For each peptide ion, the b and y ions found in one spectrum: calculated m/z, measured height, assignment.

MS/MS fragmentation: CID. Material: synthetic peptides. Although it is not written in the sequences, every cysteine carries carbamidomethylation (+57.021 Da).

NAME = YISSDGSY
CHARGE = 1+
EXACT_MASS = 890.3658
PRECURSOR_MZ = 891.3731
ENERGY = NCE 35
277.1547  7.0 b2,
326.1347  4.0 y3,
364.1867  5.0 b3,
441.1616  6.0 y4,
451.2187  4.0 b4,
528.1936  22.0 y5,
566.2457  44.0 b5,
615.2256  100.0 y6,
623.2672  16.0 b6,
710.2991  54.0 b7,
728.3098  4.0 y7

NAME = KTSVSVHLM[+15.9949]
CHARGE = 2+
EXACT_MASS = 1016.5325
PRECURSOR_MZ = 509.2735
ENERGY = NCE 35
166.0532  10.5 y1,
230.1499  7.0 b2,
279.1373  26.3 y2,
317.1819  1.8 b3,
351.1862  1.8 y6++,
370.2085  21.1 b7++,
394.7022  1.8 y7++,
416.2504  35.1 b4,
426.7505  29.8 b8++,
445.2260  8.8 y8++,
503.2824  7.0 b5,
515.2646  3.5 y4,
602.2966  40.4 y5,
701.3651  12.3 y6,
739.4097  35.1 b7,
788.3971  64.9 y7,
852.4938  21.1 b8,
889.4448  100.0 y8

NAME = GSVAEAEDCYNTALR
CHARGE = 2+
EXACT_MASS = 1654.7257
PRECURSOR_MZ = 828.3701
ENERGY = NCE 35
288.2030  28.0 y2,
315.1663  8.0 b4,
359.2401  22.0 y3,
444.2089  18.0 b5,
460.2878  30.0 y4,
515.2460  16.0 b6,
571.2507  4.0 y9++,
574.3307  56.0 y5,
606.7693  4.0 y10++,
644.2886  30.0 b7,
671.2906  14.0 y11++,
706.8091  40.0 y12++,
737.3940  44.0 y6,
756.3434  22.0 y13++,
759.3156  22.0 b8,
799.8594  28.0 y14++,
897.4247  48.0 y7,
919.3462  20.0 b9,
1012.4517  100.0 y8,
1082.4095  14.0 b10,
1141.4943  88.0 y9,
1196.4524  18.0 b11,
1212.5314  80.0 y10,
1297.5001  18.0 b12,
1341.5740  28.0 y11,
1368.5372  20.0 b13,
1412.6111  4.0 y12,
1481.6213  24.0 b14

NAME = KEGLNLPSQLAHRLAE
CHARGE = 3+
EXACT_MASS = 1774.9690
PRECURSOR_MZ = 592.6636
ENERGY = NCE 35
219.0975  2.0 y2,
244.6450  3.0 y4++,
258.1448  4.0 b2,
313.1745  14.0 y5++,
315.1663  3.0 b3,
328.1923  4.0 b6++,
332.1816  3.0 y3,
348.6930  8.0 y6++,
376.7187  4.0 b7++,
405.2350  7.0 y7++,
420.2347  4.0 b8++,
428.2504  3.0 b4,
469.2643  7.0 y8++,
484.2640  6.0 b9++,
488.2827  18.0 y4,
512.7803  3.0 y9++,
540.8060  7.0 b10++,
542.2933  8.0 b5,
561.3067  39.0 y10++,
576.3246  23.0 b11++,
617.8488  7.0 y11++,
625.3416  44.0 y5,
644.8541  8.0 b12++,
655.3774  24.0 b6,
674.8702  12.0 y12++,
696.3787  42.0 y6,
722.9046  13.0 b13++,
731.4122  9.0 y13++,
752.4301  4.0 b7,
759.9230  61.0 y14++,
779.4467  5.0 b14++,
809.4628  19.0 y7,
814.9652  29.0 b15++,
824.4443  100.0 y15++,
839.4622  6.0 b8,
937.5214  3.0 y8,
967.5208  17.0 b9,
1024.5535  2.0 y9,
1080.6047  3.0 b10,
1121.6062  8.0 y10,
1151.6418  3.0 b11